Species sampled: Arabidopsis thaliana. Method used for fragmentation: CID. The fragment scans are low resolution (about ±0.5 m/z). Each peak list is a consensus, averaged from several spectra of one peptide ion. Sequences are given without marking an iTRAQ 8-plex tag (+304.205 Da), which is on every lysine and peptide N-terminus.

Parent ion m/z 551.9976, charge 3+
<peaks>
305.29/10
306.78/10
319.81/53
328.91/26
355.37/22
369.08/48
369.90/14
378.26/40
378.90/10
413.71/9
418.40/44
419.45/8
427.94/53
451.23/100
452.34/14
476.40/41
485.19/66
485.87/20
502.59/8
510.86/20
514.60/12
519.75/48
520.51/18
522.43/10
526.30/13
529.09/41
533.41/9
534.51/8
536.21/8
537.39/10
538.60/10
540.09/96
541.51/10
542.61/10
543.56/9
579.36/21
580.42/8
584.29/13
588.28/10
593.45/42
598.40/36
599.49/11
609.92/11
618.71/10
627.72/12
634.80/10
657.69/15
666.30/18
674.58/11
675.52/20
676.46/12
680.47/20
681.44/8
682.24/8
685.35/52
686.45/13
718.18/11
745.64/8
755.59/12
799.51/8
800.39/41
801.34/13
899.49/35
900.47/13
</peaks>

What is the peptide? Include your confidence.
LHTVVDSFK (prob. 99%)

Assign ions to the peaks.
451.23 (y1), 598.40 (y2), 685.35 (y3), 800.39 (y4), 899.49 (y5), 418.40 (b1), 328.91 (b3²⁺), 378.26 (b4²⁺), 427.94 (b5²⁺), 485.19 (b6²⁺), 529.09 (b7²⁺), 476.40 (b6-H2O²⁺), 593.45 (b8-H2O²⁺), 419.45 (b1 13C), 452.34 (y1 13C), 599.49 (y2 13C), 686.45 (y3 13C), 801.34 (y4 13C), 900.47 (y5 13C)